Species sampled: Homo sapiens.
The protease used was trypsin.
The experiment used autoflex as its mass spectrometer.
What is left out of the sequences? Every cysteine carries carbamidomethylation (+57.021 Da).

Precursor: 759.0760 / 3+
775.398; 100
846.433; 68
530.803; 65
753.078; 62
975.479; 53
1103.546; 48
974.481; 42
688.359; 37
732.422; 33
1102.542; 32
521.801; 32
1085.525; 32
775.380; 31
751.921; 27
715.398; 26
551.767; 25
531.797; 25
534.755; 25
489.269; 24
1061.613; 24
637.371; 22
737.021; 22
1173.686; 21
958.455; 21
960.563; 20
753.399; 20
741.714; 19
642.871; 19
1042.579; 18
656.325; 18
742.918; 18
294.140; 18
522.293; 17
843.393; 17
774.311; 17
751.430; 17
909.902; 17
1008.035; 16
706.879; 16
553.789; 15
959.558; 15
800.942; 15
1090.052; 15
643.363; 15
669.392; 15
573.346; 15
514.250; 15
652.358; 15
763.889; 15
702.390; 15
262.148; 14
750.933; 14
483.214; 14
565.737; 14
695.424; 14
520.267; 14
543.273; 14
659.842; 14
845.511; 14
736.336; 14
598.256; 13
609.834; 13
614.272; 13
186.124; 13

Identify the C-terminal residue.
It is lysine (K).

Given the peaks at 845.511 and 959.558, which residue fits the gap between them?
It works out to 114.047, which fits asparagine (N) (residue mass 114.043).

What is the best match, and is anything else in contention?
KYLEVVLNTLQQASQAQVDK (confidence 99%)

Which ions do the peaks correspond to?
489.269 y4, 521.801 b9-18^2, 522.293 b9-17^2, 530.803 b9^2, 543.273 y5-17, 551.767 y10^2, 642.871 b11-17^2, 688.359 y6, 706.879 b12-17^2, 715.398 b12^2, 732.422 b6, 750.933 b13^2, 751.430 b13^2 isotope, 753.078 precursor-18^3, 753.399 precursor-17^3, 763.889 y14-17^2, 775.398 y7, 845.511 b7, 846.433 y8, 959.558 b8, 974.481 y9, 1042.579 b9-18, 1085.525 y10-17, 1102.542 y10, 1173.686 b10

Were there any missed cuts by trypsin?
1, on the C-terminal side of K1.

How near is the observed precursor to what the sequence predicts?
The mass error is -6.9 ppm, as the calculated m/z is 759.0813.